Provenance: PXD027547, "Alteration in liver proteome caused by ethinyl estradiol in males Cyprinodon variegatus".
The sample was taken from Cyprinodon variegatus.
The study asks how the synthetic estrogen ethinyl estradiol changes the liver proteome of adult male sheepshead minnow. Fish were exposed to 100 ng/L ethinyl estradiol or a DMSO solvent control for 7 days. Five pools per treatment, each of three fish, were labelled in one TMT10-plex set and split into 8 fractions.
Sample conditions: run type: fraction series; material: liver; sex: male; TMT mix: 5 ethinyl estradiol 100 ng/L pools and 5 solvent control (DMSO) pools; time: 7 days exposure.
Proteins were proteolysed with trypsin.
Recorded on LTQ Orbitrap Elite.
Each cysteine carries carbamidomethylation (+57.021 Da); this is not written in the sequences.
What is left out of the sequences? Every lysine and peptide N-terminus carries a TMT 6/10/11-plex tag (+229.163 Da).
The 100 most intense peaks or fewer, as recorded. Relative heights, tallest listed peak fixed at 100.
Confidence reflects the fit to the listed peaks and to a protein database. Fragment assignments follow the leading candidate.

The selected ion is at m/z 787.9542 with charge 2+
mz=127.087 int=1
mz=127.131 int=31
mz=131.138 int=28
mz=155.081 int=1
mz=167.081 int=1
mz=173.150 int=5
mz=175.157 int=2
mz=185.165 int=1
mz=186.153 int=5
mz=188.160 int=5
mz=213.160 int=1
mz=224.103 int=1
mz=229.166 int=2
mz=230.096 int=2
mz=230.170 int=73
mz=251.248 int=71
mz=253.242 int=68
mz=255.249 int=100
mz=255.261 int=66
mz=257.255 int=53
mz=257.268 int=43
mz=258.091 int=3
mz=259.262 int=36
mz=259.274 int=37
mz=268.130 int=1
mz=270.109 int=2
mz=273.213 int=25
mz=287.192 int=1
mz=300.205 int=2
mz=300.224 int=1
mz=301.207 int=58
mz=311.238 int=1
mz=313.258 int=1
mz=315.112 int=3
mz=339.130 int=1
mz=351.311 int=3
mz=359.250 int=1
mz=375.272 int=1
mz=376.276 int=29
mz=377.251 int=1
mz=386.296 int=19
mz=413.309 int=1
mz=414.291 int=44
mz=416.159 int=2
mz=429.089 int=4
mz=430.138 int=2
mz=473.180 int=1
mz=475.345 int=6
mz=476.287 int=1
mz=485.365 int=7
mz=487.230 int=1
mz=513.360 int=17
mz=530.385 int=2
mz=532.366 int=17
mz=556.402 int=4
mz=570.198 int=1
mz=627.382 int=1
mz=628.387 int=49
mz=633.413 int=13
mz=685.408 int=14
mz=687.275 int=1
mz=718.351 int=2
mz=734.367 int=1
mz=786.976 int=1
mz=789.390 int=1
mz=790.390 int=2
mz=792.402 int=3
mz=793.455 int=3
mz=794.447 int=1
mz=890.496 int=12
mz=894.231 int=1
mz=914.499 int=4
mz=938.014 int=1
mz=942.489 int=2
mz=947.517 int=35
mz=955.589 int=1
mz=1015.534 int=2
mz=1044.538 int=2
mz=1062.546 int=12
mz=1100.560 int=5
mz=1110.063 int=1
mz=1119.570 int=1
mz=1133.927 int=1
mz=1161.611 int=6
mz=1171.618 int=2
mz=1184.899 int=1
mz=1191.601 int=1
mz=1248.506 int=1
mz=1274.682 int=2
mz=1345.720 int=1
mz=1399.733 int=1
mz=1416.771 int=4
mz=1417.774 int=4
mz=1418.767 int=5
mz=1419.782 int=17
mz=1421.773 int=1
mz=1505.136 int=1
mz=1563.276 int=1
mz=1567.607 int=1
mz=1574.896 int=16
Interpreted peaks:
y1 +K: 376.276
y2 +V: 475.345
y3 +G: 532.366
y4 +T: 633.413
y6 +PC: 890.496
y7 +G: 947.517
y8 +D: 1062.546
y9 +V: 1161.611
b1 +A: 301.207
b2 +L: 414.291
b3 +V: 513.360
b4 +D: 628.387
b5 +G: 685.408
b7 +PC: 942.489
b9 +TG: 1100.560
y1-NH3: 359.250
y8-H2O: 1044.538
a1: 273.213
a2: 386.296
a3: 485.365
a7: 914.499
p: 1574.896
internal DGP: 270.109
internal GPC: 315.112
internal GPCT: 416.159
internal DGPC: 430.138
intact tag: 230.170
reporter: 127.131
reporter: 131.138
Interpretation: ALVDGPCTGVK
Est. probability: 0.99
Next best: -
Calculated mass: 1573.8904 Da | Cleavages seen: 9 of 10 | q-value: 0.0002 | Observed mass: 1573.894 Da | Residues whose order the peaks leave open: P6-C7